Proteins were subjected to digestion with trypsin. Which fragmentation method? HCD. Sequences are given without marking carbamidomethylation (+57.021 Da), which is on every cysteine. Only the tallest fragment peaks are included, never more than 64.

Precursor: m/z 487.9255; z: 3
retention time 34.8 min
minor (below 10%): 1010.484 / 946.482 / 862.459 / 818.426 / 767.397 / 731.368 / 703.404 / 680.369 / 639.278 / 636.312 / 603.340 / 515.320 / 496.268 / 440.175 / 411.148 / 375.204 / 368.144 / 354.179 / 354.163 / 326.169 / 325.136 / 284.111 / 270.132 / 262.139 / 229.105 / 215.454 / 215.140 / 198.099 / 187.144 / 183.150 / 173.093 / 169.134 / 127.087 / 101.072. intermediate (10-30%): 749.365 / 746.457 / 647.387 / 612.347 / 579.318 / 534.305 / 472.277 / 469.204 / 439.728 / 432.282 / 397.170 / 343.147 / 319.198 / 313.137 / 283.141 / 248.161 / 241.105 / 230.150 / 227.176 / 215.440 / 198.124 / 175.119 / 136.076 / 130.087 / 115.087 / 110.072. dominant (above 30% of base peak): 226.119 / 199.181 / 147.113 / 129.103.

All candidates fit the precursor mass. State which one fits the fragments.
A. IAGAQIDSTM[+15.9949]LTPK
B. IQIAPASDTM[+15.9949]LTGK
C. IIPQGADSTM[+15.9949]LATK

IIPQGADSTM[+15.9949]LATK, choice C.

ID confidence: 99%
Peak identities:
101.072 immonium Q
129.103 y1-H2O
130.087 y1-NH3
147.113 y1
199.181 a2
227.176 b2
230.150 y2-H2O
248.161 y2
283.141 int. PQG
319.198 y3
354.179 int. PQGA
432.282 y4
469.204 int. PQGAD
515.320 y5-CH4SO
579.318 y5
680.369 y6
703.404 y7-CH4SO
767.397 y7
818.426 y8-CH4SO
946.482 y10-CH4SO
1010.484 y10